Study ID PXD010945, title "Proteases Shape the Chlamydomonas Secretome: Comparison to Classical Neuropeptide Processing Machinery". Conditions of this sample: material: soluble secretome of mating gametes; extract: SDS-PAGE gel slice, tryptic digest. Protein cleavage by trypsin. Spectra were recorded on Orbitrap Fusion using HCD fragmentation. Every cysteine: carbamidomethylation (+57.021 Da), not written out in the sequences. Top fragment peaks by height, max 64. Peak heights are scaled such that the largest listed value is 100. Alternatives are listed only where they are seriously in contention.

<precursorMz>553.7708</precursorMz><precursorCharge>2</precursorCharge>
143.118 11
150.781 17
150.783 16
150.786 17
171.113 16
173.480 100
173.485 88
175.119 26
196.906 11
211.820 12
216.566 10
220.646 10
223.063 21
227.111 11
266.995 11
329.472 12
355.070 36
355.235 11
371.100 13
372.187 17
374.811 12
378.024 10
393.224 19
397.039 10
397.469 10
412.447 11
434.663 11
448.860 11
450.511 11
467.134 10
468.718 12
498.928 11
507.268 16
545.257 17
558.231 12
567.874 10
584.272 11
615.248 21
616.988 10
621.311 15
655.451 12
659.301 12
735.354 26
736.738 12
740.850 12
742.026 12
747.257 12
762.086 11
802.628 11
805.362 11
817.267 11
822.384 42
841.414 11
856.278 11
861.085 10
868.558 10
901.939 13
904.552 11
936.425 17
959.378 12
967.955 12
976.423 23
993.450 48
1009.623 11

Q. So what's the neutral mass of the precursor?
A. 1105.527 Da, from (m/z − 1.00728) × 2.

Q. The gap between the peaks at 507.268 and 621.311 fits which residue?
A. The interval measures 114.043 and matches asparagine (N), residue mass 114.043.

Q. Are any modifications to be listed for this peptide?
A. No reportable modification.

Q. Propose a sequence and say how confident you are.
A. LGNSNNNAFR (very strong, 99%)

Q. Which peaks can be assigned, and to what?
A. 175.119 -> y1, 393.224 -> y3, 507.268 -> y4, 621.311 -> y5, 735.354 -> y6, 822.384 -> y7, 936.425 -> y8, 468.718 -> y8^2+, 993.450 -> y9, 171.113 -> b2, 372.187 -> b4, 805.362 -> y7-17, 976.423 -> y9-17, 143.118 -> a2, 545.257 -> prec-17^2+

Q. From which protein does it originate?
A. EF-hand domain-containing protein (CHLRE_10g466650v5, A8I1S7), residues 177 to 186.